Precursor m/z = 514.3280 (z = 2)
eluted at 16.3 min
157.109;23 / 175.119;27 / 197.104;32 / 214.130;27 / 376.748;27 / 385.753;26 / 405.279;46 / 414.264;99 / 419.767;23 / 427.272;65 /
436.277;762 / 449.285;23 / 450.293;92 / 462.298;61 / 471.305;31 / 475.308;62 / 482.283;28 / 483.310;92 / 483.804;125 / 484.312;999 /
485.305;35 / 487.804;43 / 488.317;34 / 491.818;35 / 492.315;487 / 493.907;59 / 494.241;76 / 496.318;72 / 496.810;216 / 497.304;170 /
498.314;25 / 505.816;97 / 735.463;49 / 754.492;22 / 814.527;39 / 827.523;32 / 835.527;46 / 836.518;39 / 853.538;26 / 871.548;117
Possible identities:
1) GRIGRLVTR: fairly high
Modifications: none
Elemental formula: C43H82N18O11
Theoretical neutral mass: 1026.6410 Da
Precursor error: +0.4 ppm
Matched intensity: 12%
Bonds covered: 4 of 8
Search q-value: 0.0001
Organism: Homo sapiens
Assignments:
157.109;23 (y1-H2O) / 175.119;27 (y1) / 197.104;32 (b2-NH3) / 214.130;27 (b2) / 376.748;27 (b7++) / 385.753;26 (?) / 405.279;46 (?) / 414.264;99 (?) / 419.767;23 (?) / 427.272;65 (b8++) /
436.277;762 (?) / 449.285;23 (?) / 450.293;92 (?) / 462.298;61 (?) / 471.305;31 (?) / 475.308;62 (?) / 482.283;28 (?) / 483.310;92 (?) / 483.804;125 (?) / 484.312;999 (?) /
485.305;35 (?) / 487.804;43 (?) / 488.317;34 (y4) / 491.818;35 (?) / 492.315;487 (?) / 493.907;59 (?) / 494.241;76 (?) / 496.318;72 (?) / 496.810;216 (?) / 497.304;170 (?) /
498.314;25 (?) / 505.816;97 (precursor-NH3++) / 735.463;49 (b7-NH3) / 754.492;22 (?) / 814.527;39 (y7) / 827.523;32 (?) / 835.527;46 (b8-H2O) / 836.518;39 (b8-NH3) / 853.538;26 (b8) / 871.548;117 (?)

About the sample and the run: The biological source of the sample is Homo sapiens. Enzyme: none (no digestion step). Note that fragmentation was by CID.